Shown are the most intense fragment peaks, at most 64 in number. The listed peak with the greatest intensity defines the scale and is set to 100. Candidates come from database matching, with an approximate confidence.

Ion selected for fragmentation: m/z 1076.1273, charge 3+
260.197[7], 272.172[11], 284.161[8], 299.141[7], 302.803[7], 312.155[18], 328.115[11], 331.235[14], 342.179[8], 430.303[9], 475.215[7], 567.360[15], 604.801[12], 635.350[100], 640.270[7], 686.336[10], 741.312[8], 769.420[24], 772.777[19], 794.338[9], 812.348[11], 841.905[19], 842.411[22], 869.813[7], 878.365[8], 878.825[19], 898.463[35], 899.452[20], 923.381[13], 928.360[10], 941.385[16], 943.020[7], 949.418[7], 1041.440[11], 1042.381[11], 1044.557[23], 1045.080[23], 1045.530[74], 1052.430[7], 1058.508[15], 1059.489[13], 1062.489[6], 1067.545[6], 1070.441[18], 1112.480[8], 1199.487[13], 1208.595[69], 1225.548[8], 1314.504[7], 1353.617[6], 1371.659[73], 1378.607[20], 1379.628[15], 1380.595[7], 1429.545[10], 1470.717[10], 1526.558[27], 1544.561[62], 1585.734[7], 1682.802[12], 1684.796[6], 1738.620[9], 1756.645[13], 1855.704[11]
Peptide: ESASQHTAEEEDDDPDVYYFESDHVALK
Conf.: 99%
Mods: none; Chemical formula: C138H196N34O56; Mass error: +2.1 ppm; Intensity explained: 67%; Bonds covered: 20 of 27; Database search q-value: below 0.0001; From protein: ZZ-type zinc finger-containing protein 3 (Zzz3, Q6KAQ7); Location: 478-505; Neutral mass: 3225.360 Da; Order not fixed by the main ion series: E1-H6, S22-D23, L27-K28
Matched peaks: 260.197 [y2] | 312.155 [PDV internal] | 328.115 [DDP internal] | 331.235 [y3] | 430.303 [y4] | 475.215 [PDVY internal] | 567.360 [y5] | 604.801 [y10 2+] | 640.270 [b6] | 686.336 [y11 2+] | 741.312 [b7] | 769.420 [y7] | 772.777 [b14 2+] | 794.338 [b8-H2O] | 812.348 [b8] | 841.905 [y14 2+] | 842.411 [y14 2+ iso1] | 869.813 [b16-H2O 2+] | 878.825 [b16 2+] | 898.463 [y8] | 923.381 [b9-H2O] | 928.360 [b17 2+] | 941.385 [b9] | 1045.530 [y9] | 1052.430 [b10-H2O] | 1070.441 [b10] | 1199.487 [b11] | 1208.595 [y10] | 1314.504 [b12] | 1371.659 [y11] | 1429.545 [b13] | 1470.717 [y12] | 1526.558 [b14-H2O] | 1544.561 [b14] | 1585.734 [y13] | 1682.802 [y14] | 1738.620 [b16-H2O] | 1756.645 [b16] | 1855.704 [b17]

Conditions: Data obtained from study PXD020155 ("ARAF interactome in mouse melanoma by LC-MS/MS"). The material is from Mus musculus. Digestion enzyme: trypsin. Note that the data were acquired on Q Exactive HF-X with HCD fragmentation.